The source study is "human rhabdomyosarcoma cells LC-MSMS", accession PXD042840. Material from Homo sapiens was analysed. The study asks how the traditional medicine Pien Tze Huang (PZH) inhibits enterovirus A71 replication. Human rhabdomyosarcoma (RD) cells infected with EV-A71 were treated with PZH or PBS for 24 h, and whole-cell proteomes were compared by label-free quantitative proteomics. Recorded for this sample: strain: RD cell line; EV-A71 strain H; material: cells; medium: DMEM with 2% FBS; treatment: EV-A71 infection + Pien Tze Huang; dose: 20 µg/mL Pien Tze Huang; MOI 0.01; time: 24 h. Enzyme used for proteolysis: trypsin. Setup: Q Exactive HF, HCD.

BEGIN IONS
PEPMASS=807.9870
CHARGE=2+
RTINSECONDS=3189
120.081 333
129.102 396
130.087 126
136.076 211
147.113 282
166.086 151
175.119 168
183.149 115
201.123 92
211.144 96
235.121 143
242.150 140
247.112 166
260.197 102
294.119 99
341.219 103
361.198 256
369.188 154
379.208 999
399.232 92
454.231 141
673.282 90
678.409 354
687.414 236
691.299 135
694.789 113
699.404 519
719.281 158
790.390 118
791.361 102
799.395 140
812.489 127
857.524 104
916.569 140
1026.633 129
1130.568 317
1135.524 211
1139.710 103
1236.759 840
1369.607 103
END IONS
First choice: LQHPLTILPIDQVK [0.99]
Mods: none | Molecular formula: C75H127N19O20 | Precursor error: +5.6 ppm | Cleavages seen: 7 of 13 | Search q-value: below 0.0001 | Protein match: Protein sprouty homolog 4 (SPRY4, Q9C004) | Protein positions: 31-44 | Protein's organism: Homo sapiens | Precursor neutral mass: 1613.959 Da
Assignments: b3 (379.208), y11 (1236.759), y6 (699.404), y1-H2O (129.102), y12-H2O++ (678.409), y1 (147.113), b3-H2O (361.198), y12++ (687.414), int HP (235.121), int PIDQ (454.231), b8 (916.569), b2 (242.150), y9 (1026.633), y7 (812.489), y1-NH3 (130.087), int PL-CO (183.149), y10 (1139.710), int PL (211.144)